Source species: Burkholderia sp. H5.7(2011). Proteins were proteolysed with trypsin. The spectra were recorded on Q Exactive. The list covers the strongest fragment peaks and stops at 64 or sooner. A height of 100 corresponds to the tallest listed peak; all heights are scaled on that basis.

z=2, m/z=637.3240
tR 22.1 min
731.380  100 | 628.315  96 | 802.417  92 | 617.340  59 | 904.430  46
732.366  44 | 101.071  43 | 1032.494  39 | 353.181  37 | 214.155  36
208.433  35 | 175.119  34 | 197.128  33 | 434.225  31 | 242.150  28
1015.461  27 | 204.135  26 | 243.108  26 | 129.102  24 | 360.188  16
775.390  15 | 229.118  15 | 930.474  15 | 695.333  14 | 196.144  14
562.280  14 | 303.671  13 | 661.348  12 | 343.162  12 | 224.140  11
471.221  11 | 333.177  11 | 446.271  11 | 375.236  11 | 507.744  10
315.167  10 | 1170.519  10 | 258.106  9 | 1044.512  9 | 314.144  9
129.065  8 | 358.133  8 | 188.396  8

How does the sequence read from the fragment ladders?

The 2+ precursor at m/z 637.3240 corresponds to a neutral mass of 1272.633 Da.

Reading from the C-terminal end, the y series starts at water plus a proton (19.018):
y2 204.135: +185.117 = a gap, perhaps G + K
y3 333.177: +129.042 = E
y4 434.225: +101.048 = T
y5 562.280: +128.055 = Q
y6 661.348: +99.068 = V
y7 775.390: +114.042 = N
y8 904.430: +129.040 = E
y9 1032.494: +128.064 = Q
From the final y ion to the whole peptide (MH+): 241.15 = a gap, perhaps L/I + Q

Partial sequence: [241.15 Da]QENVQTE[185.117 Da].

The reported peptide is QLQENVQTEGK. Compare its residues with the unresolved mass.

QL weighs 241.143, for the gap of 241.15.
GK weighs 185.116, for the gap of 185.117.
Whole peptide: calculated 1272.631 Da, measured 1272.633.

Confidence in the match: high
Marked peaks:
* 204.135 = y2+ +GK
* 333.177 = y3+ +E
* 434.225 = y4+ +T
* 562.280 = y5+ +Q
* 661.348 = y6+ +V
* 775.390 = y7+ +N
* 904.430 = y8+ +E
* 1032.494 = y9+ +Q
* 242.150 = b2+ +QL
* 129.102 = y1-H2O+
* 315.167 = y3-H2O+
* 1015.461 = y9-NH3+
* 507.744 = y9-H2O++
* 224.140 = b2-H2O+
* 353.181 = b3-NH3+
* 695.333 = b6-NH3+
* 101.071 = a1+
* 214.155 = a2+
* 628.315 = precursor-H2O++
* 258.106 = internal QE
* 343.162 = internal ENV
* 471.221 = internal QENV